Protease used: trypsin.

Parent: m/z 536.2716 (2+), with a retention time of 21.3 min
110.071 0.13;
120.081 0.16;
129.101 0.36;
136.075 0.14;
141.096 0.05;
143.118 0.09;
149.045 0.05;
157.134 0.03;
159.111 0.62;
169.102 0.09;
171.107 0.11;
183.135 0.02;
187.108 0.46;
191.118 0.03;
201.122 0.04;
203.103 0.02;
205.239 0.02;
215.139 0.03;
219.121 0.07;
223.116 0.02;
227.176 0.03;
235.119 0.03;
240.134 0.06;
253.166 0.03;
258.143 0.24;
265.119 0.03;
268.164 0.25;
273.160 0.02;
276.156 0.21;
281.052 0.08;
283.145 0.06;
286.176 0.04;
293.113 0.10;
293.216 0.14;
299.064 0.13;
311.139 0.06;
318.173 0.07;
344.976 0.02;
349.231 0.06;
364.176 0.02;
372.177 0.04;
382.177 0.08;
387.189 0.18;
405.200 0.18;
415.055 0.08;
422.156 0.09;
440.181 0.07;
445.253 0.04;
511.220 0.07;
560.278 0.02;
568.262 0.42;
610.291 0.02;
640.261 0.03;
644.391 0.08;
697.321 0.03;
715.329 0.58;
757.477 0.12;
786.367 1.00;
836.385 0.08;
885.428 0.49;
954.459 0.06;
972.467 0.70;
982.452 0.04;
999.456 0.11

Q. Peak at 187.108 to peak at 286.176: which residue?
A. Peak-to-peak difference 99.068; matches valine (V), residue mass 99.068.

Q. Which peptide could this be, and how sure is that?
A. VSVAFYEEK 99%

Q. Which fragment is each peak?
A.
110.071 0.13 [?];
120.081 0.16 [imm. F];
129.101 0.36 [y1-H2O];
136.075 0.14 [imm. Y];
141.096 0.05 [?];
143.118 0.09 [?];
149.045 0.05 [?];
157.134 0.03 [?];
159.111 0.62 [a2];
169.102 0.09 [?];
171.107 0.11 [?];
183.135 0.02 [?];
187.108 0.46 [b2];
191.118 0.03 [?];
201.122 0.04 [?];
203.103 0.02 [?];
205.239 0.02 [?];
215.139 0.03 [?];
219.121 0.07 [?];
223.116 0.02 [?];
227.176 0.03 [?];
235.119 0.03 [?];
240.134 0.06 [?];
253.166 0.03 [?];
258.143 0.24 [y2-H2O];
265.119 0.03 [internal-YE-CO];
268.164 0.25 [b3-H2O];
273.160 0.02 [?];
276.156 0.21 [y2];
281.052 0.08 [?];
283.145 0.06 [internal-FY-CO];
286.176 0.04 [b3];
293.113 0.10 [internal-YE];
293.216 0.14 [?];
299.064 0.13 [?];
311.139 0.06 [internal-FY];
318.173 0.07 [?];
344.976 0.02 [?];
349.231 0.06 [?];
364.176 0.02 [?];
372.177 0.04 [?];
382.177 0.08 [internal-AFY];
387.189 0.18 [y3-H2O];
405.200 0.18 [y3];
415.055 0.08 [?];
422.156 0.09 [internal-YEE];
440.181 0.07 [internal-FYE];
445.253 0.04 [?];
511.220 0.07 [internal-AFYE];
560.278 0.02 [?];
568.262 0.42 [y4];
610.291 0.02 [?];
640.261 0.03 [?];
644.391 0.08 [?];
697.321 0.03 [y5-H2O];
715.329 0.58 [y5];
757.477 0.12 [?];
786.367 1.00 [y6];
836.385 0.08 [?];
885.428 0.49 [y7];
954.459 0.06 [y8-H2O];
972.467 0.70 [y8];
982.452 0.04 [?];
999.456 0.11 [?]
Another precursor seems to contribute: VSVDAHYFEDGNVR [z=3] - y4 = 445.253 | y5 = 560.278 | y7 = 836.385 | y8 = 999.456